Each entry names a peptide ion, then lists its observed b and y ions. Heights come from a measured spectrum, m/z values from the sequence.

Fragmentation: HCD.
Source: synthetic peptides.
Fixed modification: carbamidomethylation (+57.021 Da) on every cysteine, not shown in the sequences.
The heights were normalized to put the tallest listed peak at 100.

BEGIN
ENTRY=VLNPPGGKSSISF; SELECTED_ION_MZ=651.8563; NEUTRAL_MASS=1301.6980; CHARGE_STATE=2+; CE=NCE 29
mz	Rel. Int.	assignment
166.086	6	y1
213.160	28	b2
253.118	16	y2
327.203	26	b3
424.255	2	b4
440.232	18	y9(2+)
488.759	100	y10(2+)
545.780	14	y11(2+)
725.383	2	y7
782.404	5	y8
879.457	44	y9
937.510	2	b10
976.510	94	y10
1050.594	5	b11
1090.553	10	y11
END

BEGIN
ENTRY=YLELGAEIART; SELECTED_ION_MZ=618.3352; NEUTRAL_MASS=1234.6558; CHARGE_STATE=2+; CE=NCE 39
mz	Rel. Int.	assignment
120.066	15	y1
276.167	7	y2
277.155	70	b2
347.204	9	y3
406.197	16	b3
460.288	24	y4
589.330	17	y5
660.367	17	y6
717.389	100	y7
830.473	57	y8
959.516	67	y9
960.504	18	b9
1072.600	14	y10
END

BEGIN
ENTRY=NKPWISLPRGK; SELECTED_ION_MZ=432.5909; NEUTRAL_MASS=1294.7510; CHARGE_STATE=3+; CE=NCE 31
mz	Rel. Int.	assignment
204.134	2	y2
229.148	12	y4(2+)
243.145	8	b2
263.642	3	b4(2+)
285.690	3	y5(2+)
360.235	2	y3
363.700	3	b6(2+)
385.748	3	y7(2+)
457.288	100	y4
478.787	6	y8(2+)
526.277	31	b4
527.314	38	y9(2+)
570.372	20	y5
591.361	4	y10(2+)
657.404	86	y6
726.393	9	b6
770.488	32	y7
956.568	9	y8
END

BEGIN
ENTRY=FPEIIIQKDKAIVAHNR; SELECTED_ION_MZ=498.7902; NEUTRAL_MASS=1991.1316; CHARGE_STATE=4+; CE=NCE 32
mz	Rel. Int.	assignment
175.119	13	y1
213.614	26	y3(2+)
245.128	23	b2
249.133	19	y4(2+)
289.162	23	y2
298.667	19	y5(2+)
355.209	6	y6(2+)
374.171	16	b3
384.560	3	y10(3+)
390.727	13	y7(2+)
426.221	58	y3
454.775	19	y8(2+)
464.941	23	y12(3+)
487.255	16	b4
497.258	100	y4
499.301	90	b13(3+)
502.635	32	y13(3+)
512.288	19	y9(2+)
540.330	35	y14(3+)
576.336	32	y10(2+)
583.344	35	y15(3+)
596.326	68	y5
600.339	13	b5
615.695	74	y16(3+)
640.365	26	y11(2+)
642.372	6	b11(2+)
696.907	42	y12(2+)
709.410	19	y6
713.423	3	b6
753.449	32	y13(2+)
780.448	19	y7
809.991	19	y14(2+)
874.513	10	y15(2+)
908.542	6	y8
1023.569	6	y9
END

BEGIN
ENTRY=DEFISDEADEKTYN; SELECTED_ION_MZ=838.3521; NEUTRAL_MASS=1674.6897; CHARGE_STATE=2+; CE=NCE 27
mz	Rel. Int.	assignment
133.061	17	y1
245.077	79	b2
296.124	12	y2
392.145	100	b3
397.172	2	y3
505.229	14	b4
525.267	17	y4
592.261	6	b5
654.309	9	y5
707.288	5	b6
716.317	4	y12(2+)
769.336	14	y6
836.331	4	b7
840.373	17	y7
907.368	2	b8
969.416	11	y8
1084.443	13	y9
1171.475	53	y10
1284.559	11	y11
1380.580	6	b12
END

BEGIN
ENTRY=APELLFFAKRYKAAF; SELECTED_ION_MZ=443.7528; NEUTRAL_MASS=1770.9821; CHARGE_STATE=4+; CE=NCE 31
mz	Rel. Int.	assignment
166.086	29	y1
169.097	10	b2
237.123	11	y2
298.140	13	b3
318.855	1	y8(3+)
367.878	9	y9(3+)
378.214	1	y6(2+)
411.224	14	b4
416.901	10	y10(3+)
436.255	3	y4
442.261	8	y7(2+)
446.252	1	b11(3+)
454.596	4	y11(3+)
477.780	58	y8(2+)
488.950	2	b12(3+)
492.290	1	y12(3+)
512.629	19	b13(3+)
524.308	6	b5
535.305	2	y13(3+)
551.314	100	y9(2+)
567.656	28	y14(3+)
624.848	71	y10(2+)
671.376	2	b6
681.390	32	y11(2+)
732.922	2	b12(2+)
737.932	25	y12(2+)
755.420	6	y6
802.453	16	y13(2+)
803.959	1	b14(2+)
883.515	5	y7
954.552	9	y8
1101.620	5	y9
1248.689	2	y10
END

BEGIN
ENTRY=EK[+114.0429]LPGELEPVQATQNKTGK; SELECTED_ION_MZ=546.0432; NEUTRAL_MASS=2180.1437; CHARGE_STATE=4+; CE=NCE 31
mz	Rel. Int.	assignment
147.113	2	y1
204.134	3	y2
305.182	5	y3
372.188	4	b2
384.698	2	b6(2+)
388.717	2	y7(2+)
391.219	21	y11(3+)
424.235	3	y8(2+)
433.277	2	y4
441.240	2	b7(2+)
485.272	9	b3
488.265	13	y9(2+)
537.799	9	y10(2+)
547.320	4	y5
566.300	3	y16(3+)
586.325	100	y11(2+)
639.346	5	b5
650.846	10	y12(2+)
675.378	4	y6
707.388	6	y13(2+)
768.389	30	b6
776.426	10	y7
800.420	2	y15(2+)
847.463	15	y8
848.947	1	y16(2+)
881.473	11	b7
975.522	13	y9
1010.515	3	b8
1074.590	2	y10
1171.643	2	y11
END

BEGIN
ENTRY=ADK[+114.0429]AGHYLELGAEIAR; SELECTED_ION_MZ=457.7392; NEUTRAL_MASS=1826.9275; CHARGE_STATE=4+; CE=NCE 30
mz	Rel. Int.	assignment
175.119	40	y1
180.124	7	y3(2+)
187.071	8	b2
244.645	1	y4(2+)
246.156	65	y2
280.164	5	y5(2+)
347.667	3	b6(2+)
359.240	100	y3
367.177	1	b9(3+)
429.199	17	b7(2+)
485.741	19	b8(2+)
488.283	91	y4
500.246	6	b4
528.267	2	b14(3+)
550.262	61	b9(2+)
557.268	2	b5
559.320	26	y5
586.304	2	y15(3+)
606.804	13	b10(2+)
616.341	35	y6
635.315	30	b11(2+)
670.833	9	b12(2+)
694.327	7	b6
729.425	2	y7
735.355	1	b13(2+)
857.390	7	b7
970.474	7	b8
1099.517	11	b9
END

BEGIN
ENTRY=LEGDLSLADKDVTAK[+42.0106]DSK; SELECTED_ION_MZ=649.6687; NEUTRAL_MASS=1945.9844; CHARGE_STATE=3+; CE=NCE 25
mz	Rel. Int.	assignment
234.145	3	y2
243.134	17	b2
415.182	2	b4
579.288	2	b11(2+)
590.314	2	y5
610.312	2	y11(2+)
666.854	3	y12(2+)
691.362	4	y6
710.370	8	y13(2+)
766.912	8	y14(2+)
790.430	1	y7
824.425	3	y15(2+)
852.936	100	y16(2+)
857.431	1	b16(2+)
905.457	2	y8
917.457	30	y17(2+)
END

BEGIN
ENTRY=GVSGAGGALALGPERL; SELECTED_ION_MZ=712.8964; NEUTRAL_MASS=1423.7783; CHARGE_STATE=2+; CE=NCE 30
mz	Rel. Int.	assignment
157.097	17	b2
244.129	7	b3
288.203	7	y2
301.151	5	b4
372.188	15	b5
429.209	7	b6
514.298	23	y4
557.268	9	b8
562.825	2	y12(2+)
571.320	100	y5
591.336	2	y13(2+)
634.852	7	y14(2+)
647.349	2	b15(2+)
670.352	8	b9
684.404	53	y6
741.389	9	b10
755.441	68	y7
854.473	6	b11
868.525	48	y8
939.562	18	y9
996.584	30	y10
1053.605	81	y11
1124.642	14	y12
1181.664	12	y13
1268.696	21	y14
END

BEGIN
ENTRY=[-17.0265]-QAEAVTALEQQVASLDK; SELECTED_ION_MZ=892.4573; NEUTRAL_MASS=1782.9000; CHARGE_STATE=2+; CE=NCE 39
mz	Rel. Int.	assignment
147.113	11	y1
183.076	18	b2
262.140	20	y2
312.119	100	b3
375.224	8	y3
383.156	78	b4
462.256	25	y4
482.225	17	b5
533.293	25	y5
583.272	15	b6
632.361	13	y6
654.309	6	b7
760.420	6	y7
767.393	1	b8
888.479	6	y8
1017.521	10	y9
1130.605	9	y10
1201.642	7	y11
1302.690	9	y12
END

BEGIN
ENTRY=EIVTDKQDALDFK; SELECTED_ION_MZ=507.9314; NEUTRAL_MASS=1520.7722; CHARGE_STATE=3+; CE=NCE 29
mz	Rel. Int.	assignment
147.113	8	y1
243.134	8	b2
342.202	1	b3
482.759	13	y8(2+)
500.751	1	b9(2+)
540.272	33	y9(2+)
590.796	100	y10(2+)
614.806	3	b11(2+)
640.330	38	y11(2+)
964.510	8	y8
1079.537	10	y9
1180.584	4	y10
END

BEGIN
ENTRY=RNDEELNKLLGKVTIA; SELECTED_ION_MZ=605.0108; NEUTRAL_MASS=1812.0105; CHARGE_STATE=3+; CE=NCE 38
mz	Rel. Int.	assignment
203.139	29	y2
258.114	1	b4(2+)
271.151	7	b2
304.187	3	y3
322.635	2	b5(2+)
386.178	48	b3
403.255	1	y4
471.821	1	y9(2+)
500.246	6	b8(2+)
515.221	36	b4
531.350	3	y5
556.788	53	b9(2+)
588.372	10	y6
613.330	12	b10(2+)
641.841	5	b11(2+)
644.263	100	b5
701.456	10	y7
705.889	19	b12(2+)
755.423	9	b13(2+)
757.348	50	b6
805.947	8	b14(2+)
814.540	4	y8
871.390	47	b7
942.635	2	y9
999.485	20	b8
1112.569	4	b9
1225.654	3	b10
1282.675	2	b11
END